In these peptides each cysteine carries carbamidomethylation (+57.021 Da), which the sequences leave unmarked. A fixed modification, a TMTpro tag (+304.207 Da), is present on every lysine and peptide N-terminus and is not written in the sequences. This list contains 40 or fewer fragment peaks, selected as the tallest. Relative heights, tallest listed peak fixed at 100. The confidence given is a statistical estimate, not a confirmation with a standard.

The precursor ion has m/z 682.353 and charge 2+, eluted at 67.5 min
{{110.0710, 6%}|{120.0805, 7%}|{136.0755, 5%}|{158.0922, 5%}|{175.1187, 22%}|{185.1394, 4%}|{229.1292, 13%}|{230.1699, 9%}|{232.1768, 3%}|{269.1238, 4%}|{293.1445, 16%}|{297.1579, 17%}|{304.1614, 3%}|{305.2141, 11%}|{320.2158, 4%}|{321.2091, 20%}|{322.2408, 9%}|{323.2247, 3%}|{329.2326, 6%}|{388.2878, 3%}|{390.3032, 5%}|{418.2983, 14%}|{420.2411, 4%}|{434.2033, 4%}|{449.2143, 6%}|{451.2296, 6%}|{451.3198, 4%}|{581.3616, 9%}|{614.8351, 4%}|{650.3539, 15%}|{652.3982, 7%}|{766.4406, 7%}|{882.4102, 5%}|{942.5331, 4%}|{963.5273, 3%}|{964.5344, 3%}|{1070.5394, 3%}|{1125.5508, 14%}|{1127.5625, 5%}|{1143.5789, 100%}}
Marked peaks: y1 at 175.1187 | parent-CH4SO^2+ at 650.3539 | b1 at 418.2983 | tag ion at 305.2141 | b2 at 581.3616 | b4 at 766.4406 | b3 at 652.3982 | imm(F) at 120.0805 | y3 at 451.2296 | a1 at 390.3032 | y7-CH4SO at 882.4102 | y1-NH3 at 158.0922 | imm(Y) at 136.0755 | y3-NH3 at 434.2033 | y2 at 304.1614
Sequences that fit: {"LYANM[Oxidation]FER": 0.99}
Mods: oxidation on M5
Calculated monoisotopic mass: 1362.6927 Da
Intensity explained: 32%
Cleavages seen: 7 of 7
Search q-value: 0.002
Protein: Peptidyl-prolyl cis-trans isomerase FKBP4 (Fkbp4, P30416)
Location: 410-417

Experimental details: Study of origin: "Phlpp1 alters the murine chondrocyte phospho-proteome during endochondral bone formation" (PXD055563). The sample comes from Mus musculus. Sample details: material: chondrocytes; extract: total protein (unenriched); fraction: 06. The proteins underwent trypsin digestion. Analysis was carried out on Orbitrap Fusion Lumos.